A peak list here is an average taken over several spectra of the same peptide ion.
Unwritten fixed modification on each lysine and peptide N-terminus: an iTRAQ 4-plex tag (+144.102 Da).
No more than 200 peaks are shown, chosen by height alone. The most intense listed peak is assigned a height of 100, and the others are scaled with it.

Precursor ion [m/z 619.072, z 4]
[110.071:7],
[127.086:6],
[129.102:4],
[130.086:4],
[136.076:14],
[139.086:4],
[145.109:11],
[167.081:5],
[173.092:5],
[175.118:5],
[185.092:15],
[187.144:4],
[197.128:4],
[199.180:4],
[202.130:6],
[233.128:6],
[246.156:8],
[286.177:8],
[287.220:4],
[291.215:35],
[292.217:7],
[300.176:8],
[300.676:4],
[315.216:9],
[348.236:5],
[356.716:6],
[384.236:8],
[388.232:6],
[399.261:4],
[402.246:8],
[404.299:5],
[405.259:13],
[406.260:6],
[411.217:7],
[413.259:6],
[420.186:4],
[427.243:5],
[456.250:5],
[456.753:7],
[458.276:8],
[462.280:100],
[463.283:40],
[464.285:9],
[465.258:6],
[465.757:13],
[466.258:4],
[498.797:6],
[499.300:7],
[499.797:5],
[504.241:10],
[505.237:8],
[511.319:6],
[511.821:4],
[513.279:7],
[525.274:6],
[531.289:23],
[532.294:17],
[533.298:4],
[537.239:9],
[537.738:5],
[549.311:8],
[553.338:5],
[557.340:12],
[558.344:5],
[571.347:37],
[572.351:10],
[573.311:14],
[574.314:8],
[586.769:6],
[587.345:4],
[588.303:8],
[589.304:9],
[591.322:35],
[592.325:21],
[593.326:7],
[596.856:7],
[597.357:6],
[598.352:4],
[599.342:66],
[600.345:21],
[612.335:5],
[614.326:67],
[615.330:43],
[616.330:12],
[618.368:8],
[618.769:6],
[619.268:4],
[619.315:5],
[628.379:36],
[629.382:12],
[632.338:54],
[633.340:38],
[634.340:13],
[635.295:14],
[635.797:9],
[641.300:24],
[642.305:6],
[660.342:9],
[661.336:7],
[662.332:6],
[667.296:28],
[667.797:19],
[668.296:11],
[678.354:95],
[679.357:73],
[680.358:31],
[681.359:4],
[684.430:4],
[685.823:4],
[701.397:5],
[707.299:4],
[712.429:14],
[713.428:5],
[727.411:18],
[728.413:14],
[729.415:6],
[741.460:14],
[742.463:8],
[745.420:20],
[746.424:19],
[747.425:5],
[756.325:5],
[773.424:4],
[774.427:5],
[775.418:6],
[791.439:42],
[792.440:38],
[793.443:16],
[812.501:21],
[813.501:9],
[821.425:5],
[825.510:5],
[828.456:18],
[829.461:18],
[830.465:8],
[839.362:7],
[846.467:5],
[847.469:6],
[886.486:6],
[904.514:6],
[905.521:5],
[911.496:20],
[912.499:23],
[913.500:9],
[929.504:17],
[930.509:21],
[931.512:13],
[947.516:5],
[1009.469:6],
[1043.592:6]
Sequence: LFGHLILTTPYGIM[Oxidation]DHEEAR
Certainty: 0.99
PTMs: oxidation on M14 | Cleavages seen: 12 of 19
Annotated peaks: 462.280 (b3), 599.342 (b4), 463.283 (b3 isotope), 571.347 (a4), 667.296 (y11++), 641.300 (y5), 600.345 (b4 isotope), 667.797 (y11++ isotope), 712.429 (b5), 635.295 (y11-CH4SO++), 136.076 (imm. Y), 405.259 (b2), 145.109 (cleaved tag), 668.296 (y11++ 2nd isotope), 572.351 (a4 isotope), 504.241 (y4), 537.239 (y9++), 464.285 (b3 2nd isotope), 635.797 (y11-CH4SO++ isotope), 300.176 (b4++), 505.237 (y9-CH4SO++), 246.156 (y2), 839.362 (y7-CH4SO), 110.071 (imm. H), 356.716 (b5++), 406.260 (b2 isotope), 642.305 (y5 isotope), 413.259 (b6++), 511.319 (b8-H2O++), 1009.469 (y9-CH4SO), 175.118 (y1), 825.510 (b6), 713.428 (b5 isotope), 756.325 (y6), 537.738 (y9++ isotope), 684.430 (a5), 300.676 (b4++ isotope), 511.821 (b8-H2O++ isotope)

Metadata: Material from Plasmodium falciparum was analysed. Note that fragmentation was by HCD.